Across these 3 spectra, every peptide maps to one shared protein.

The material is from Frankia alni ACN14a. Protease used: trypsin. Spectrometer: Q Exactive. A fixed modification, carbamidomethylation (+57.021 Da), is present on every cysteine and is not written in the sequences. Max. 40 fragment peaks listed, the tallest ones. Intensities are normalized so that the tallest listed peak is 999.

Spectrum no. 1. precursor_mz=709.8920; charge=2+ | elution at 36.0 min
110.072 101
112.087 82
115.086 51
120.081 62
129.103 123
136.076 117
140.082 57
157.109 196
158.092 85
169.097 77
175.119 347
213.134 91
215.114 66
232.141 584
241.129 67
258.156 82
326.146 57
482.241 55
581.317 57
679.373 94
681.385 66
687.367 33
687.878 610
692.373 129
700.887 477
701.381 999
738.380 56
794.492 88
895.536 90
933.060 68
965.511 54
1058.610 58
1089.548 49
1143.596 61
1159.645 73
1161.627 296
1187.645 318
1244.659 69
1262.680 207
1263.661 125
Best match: RTPVNLLTYEGR (confidence 99%)
Assigned peaks: imm(R-17) at 112.087, imm(Y) at 136.076, y1-18 at 157.109, y1-17 at 158.092, y1 at 175.119, y2-17 at 215.114, y2 at 232.141, b2-17 at 241.129, b2 at 258.156, y10^2 at 581.317, prec-18^2 at 700.887, prec-17^2 at 701.381, y6 at 738.380, b7 at 794.492, b8 at 895.536, y8 at 965.511, b9 at 1058.610, a10 at 1159.645, y10 at 1161.627, b10 at 1187.645, b11 at 1244.659, y11 at 1262.680

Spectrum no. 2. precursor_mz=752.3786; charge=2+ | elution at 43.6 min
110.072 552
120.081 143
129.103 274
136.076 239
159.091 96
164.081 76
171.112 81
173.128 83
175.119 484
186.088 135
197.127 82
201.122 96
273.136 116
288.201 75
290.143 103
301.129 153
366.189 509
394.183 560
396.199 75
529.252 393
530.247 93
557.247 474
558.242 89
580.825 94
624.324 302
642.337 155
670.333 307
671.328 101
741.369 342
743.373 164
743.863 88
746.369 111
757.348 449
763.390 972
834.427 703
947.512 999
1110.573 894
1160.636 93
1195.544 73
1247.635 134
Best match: AGGAHYLAPGWFTR (confidence 99%)
Assigned peaks: imm(H) at 110.072, imm(F) at 120.081, imm(Y) at 136.076, imm(W) at 159.091, y1 at 175.119, b3 at 186.088, int(HY-28) at 273.136, int(HY) at 301.129, a5 at 366.189, b5 at 394.183, a6 at 529.252, b6 at 557.247, y10^2 at 624.324, a7 at 642.337, b7 at 670.333, b8 at 741.369, prec-18^2 at 743.373, prec-17^2 at 743.863, y6-17 at 746.369, y6 at 763.390, y7 at 834.427, y8 at 947.512, y9 at 1110.573, y10 at 1247.635

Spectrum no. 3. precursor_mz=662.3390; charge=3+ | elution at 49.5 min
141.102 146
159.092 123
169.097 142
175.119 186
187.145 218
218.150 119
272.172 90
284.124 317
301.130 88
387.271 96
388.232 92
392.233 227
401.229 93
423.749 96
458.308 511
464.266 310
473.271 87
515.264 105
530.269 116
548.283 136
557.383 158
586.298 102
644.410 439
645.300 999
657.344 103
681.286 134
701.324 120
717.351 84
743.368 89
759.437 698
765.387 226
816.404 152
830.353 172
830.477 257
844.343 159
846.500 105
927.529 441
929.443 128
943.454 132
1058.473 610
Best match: TLYHADELDPADSVAVLR (confidence 99%)
Assigned peaks: int(PA-28) at 141.102, int(PA) at 169.097, y1 at 175.119, a2 at 187.145, int(DPA) at 284.124, int(YH) at 301.130, y3 at 387.271, y4 at 458.308, y9^2 at 464.266, b4 at 515.264, y5 at 557.383, b5 at 586.298, y6 at 644.410, b6 at 701.324, y7 at 759.437, y8 at 830.477, y9 at 927.529, b8 at 943.454, b9 at 1058.473

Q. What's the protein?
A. Deazaflavin-dependent nitroreductase (FRAAL5133, Q0RFH0).

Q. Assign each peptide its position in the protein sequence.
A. AGGAHYLAPGWFTR (12-25), RTPVNLLTYEGR (60-71), TLYHADELDPADSVAVLR (103-120).

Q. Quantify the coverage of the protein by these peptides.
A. Coverage by residue: 44 of 161 (27%).